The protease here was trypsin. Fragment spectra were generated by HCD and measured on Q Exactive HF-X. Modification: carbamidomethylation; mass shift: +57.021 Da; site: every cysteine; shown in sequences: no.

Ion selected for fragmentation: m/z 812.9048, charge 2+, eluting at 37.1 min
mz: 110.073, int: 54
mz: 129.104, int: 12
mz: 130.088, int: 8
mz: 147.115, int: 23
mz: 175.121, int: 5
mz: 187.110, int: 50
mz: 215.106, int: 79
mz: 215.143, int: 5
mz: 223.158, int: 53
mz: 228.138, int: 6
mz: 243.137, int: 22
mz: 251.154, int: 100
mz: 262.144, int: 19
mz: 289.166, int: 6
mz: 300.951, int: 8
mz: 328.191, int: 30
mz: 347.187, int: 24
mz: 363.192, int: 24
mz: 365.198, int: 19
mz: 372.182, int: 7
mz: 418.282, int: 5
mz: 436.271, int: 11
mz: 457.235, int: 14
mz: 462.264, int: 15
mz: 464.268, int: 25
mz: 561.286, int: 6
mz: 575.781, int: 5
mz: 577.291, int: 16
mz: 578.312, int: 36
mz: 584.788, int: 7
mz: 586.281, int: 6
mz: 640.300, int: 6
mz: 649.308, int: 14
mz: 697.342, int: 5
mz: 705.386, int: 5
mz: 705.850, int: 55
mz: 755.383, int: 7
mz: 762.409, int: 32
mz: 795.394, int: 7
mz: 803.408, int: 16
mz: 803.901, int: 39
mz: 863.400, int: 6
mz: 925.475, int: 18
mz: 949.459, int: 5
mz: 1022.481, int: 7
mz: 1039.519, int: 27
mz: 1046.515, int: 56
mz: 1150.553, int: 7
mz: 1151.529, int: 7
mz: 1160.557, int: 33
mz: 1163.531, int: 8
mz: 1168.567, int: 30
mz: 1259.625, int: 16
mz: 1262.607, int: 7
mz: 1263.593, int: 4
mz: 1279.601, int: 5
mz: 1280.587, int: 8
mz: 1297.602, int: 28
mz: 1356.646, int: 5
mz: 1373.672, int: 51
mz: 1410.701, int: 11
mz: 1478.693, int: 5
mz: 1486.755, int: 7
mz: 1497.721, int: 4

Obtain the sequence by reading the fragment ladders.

From precursor m/z 812.9048 and charge 2+, the neutral mass comes to 1623.795 Da.

y ions in order from the C-terminus, measured from water plus a proton (19.018):
y1 147.115: +128.097 = K
y2 262.144: +115.029 = D
y3 363.192: +101.048 = T
y4 462.264: +99.072 = V
y5 577.291: +115.027 = D
y6 705.386: +128.095 = K
y7 762.409: +57.023 = G
y8 925.475: +163.066 = Y
y9 1039.519: +114.044 = N
y10 1168.567: +129.048 = E
y11 1297.602: +129.035 = E
y12 1410.701: +113.099 = L/I
Difference between MH+ and the last y ion: 214.10 = a gap (could be D + V, in either order)

b ions: N-terminus first, starting mass one proton (1.007):
b2 215.106: +214.099 = a gap (could be D + V, in either order)
b3 328.191: +113.085 = L/I
b4 457.235: +129.044 = E
b5 586.281: +129.046 = E
b 1163.531: +577.250 = a gap, left open
b 1262.607: +99.076 = V
b 1478.693: +216.086 = a gap (could be D + T, or E + S, in either order)
From the final b ion to the whole peptide (MH+ minus water): 128.10 = K

Combined: [214.099 Da]LEENYGKDVTDK. These steps give only the mass of each gap. Mass does not tell L from I, so L stands for either.

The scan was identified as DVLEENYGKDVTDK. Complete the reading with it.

214.099 = DV (calculated 214.095)
Calculated mass 1623.763 Da; observed 1623.795 Da.

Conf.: 90%
Fragment annotation: b2+ 215.106; y12++ 705.850; a2+ 187.110; prec-H2O++ 803.901; y7+ 762.409; b3+ 328.191; y10+ 1168.567; y11+ 1297.602; y9+ 1039.519; y3+ 363.192; y1+ 147.115; int(LE) 243.137; y2+ 262.144; y8+ 925.475; y5+ 577.291; y4+ 462.264; b4+ 457.235; y11++ 649.308; y1-H2O+ 129.104; y12+ 1410.701; y11-NH3+ 1280.587; b10+ 1163.531; y1-NH3+ 130.088; y10-NH3+ 1151.529; b11+ 1262.607; y10-H2O+ 1150.553; int(LEE) 372.182; y10++ 584.788; y13++ 755.383; y11-H2O++ 640.300; b5+ 586.281; int(LE-CO) 215.143; b13+ 1478.693; y11-H2O+ 1279.601; y12-NH3++ 697.342; y6+ 705.386; y10-H2O++ 575.781
Probable second peptide in the scan: HLNVNPSNSSWVNR, 2+, precursor 812.42. Ions: y1+ 175.121; b2+ 251.154; y2+ 289.166; b3+ 365.198; b4+ 464.268; b5+ 578.312; y8+ 949.459; y9+ 1046.515; y10+ 1160.557; y11+ 1259.625; y12+ 1373.672; y13+ 1486.755